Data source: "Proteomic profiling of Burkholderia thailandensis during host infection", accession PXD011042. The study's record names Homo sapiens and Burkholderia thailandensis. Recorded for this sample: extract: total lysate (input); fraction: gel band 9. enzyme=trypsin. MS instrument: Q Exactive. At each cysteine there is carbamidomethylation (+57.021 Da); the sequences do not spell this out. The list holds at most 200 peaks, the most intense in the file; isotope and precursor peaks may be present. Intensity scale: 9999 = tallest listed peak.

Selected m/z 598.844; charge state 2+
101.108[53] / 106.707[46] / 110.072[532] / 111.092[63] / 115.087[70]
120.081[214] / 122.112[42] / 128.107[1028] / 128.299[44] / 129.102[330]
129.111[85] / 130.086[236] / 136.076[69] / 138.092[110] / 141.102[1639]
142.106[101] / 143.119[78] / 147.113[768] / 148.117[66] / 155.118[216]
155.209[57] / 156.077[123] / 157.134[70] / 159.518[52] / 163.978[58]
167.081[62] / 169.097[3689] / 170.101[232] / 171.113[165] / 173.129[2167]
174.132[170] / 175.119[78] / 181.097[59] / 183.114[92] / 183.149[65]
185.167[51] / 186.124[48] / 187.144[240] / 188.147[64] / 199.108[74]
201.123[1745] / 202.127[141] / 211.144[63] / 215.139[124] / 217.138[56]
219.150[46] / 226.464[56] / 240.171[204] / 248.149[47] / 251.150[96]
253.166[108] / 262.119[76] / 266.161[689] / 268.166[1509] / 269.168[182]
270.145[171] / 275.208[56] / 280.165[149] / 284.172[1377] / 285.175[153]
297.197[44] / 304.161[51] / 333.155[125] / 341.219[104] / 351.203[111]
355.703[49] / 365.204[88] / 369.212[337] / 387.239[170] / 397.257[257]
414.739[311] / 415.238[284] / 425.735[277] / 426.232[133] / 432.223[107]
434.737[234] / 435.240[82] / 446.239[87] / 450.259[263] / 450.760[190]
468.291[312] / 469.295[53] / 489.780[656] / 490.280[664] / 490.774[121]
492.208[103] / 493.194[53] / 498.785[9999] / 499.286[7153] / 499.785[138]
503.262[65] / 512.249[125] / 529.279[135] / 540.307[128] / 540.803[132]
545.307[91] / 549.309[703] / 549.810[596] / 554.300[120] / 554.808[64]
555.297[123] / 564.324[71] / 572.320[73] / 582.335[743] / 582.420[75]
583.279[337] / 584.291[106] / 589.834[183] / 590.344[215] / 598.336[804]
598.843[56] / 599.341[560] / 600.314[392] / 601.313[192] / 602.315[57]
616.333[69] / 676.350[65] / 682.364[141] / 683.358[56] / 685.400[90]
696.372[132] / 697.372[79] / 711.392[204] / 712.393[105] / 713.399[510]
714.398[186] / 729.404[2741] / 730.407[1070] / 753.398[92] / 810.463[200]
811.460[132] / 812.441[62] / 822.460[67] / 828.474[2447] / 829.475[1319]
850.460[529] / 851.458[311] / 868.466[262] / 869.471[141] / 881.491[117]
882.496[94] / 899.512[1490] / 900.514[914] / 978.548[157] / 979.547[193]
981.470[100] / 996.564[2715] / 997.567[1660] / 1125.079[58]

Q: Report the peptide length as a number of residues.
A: 11 residues long.

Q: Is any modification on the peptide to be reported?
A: Negative.

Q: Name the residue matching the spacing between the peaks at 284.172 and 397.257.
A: It works out to 113.085, which fits leucine or isoleucine (L/I) (residue mass 113.084).

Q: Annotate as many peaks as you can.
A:
  147.113 y1
  284.172 y2
  397.257 y3
  582.335 y5
  365.204 y6(2+)
  828.474 y7
  414.739 y7(2+)
  899.512 y8
  450.259 y8(2+)
  996.564 y9
  498.785 y9(2+)
  549.309 y10(2+)
  201.123 b2
  369.212 b4
  129.102 y1-H2O
  130.086 y1-NH3
  266.161 y2-H2O
  540.307 y10-H2O(2+)
  183.114 b2-H2O
  280.165 b3-H2O
  351.203 b4-H2O
  173.129 a2
  341.219 a4
  589.834 prec-H2O(2+)
  598.843 prec(2+)
  141.102 PA-CO internal
  143.119 AV-CO internal
  169.097 PA internal
  171.113 AV internal
  181.097 TP-H2O internal
  199.108 TP internal
  251.150 IH internal
  262.119 FN internal
  268.166 PAV internal
  270.145 TPA internal
  333.155 FNA internal
  432.223 AVFN internal
  446.239 FNAI internal
  529.279 PAVFN internal
  600.314 PAVFNA internal
  101.108 K immonium
  110.072 H immonium
  120.081 F immonium
  142.106 PA-CO internal iso1
  148.117 y1 iso1
  170.101 PA internal iso1
  174.132 a2 iso1
  202.127 b2 iso1
  269.168 PAV internal iso1
  285.175 y2 iso1
  415.238 y7(2+) iso1
  450.760 y8(2+) iso1
  499.286 y9(2+) iso1
  499.785 y9(2+) iso2
  549.810 y10(2+) iso1
  601.313 PAVFNA internal iso1
  602.315 PAVFNA internal iso2
  829.475 y7 iso1
  900.514 y8 iso1
  997.567 y9 iso1

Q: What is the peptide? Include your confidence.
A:
1. VTPAVFNAIHK (prob. 0.99)

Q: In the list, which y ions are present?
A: y1, y2, y3, y5, y6, y7, y8, y9 and y10.

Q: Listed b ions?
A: b2 and b4.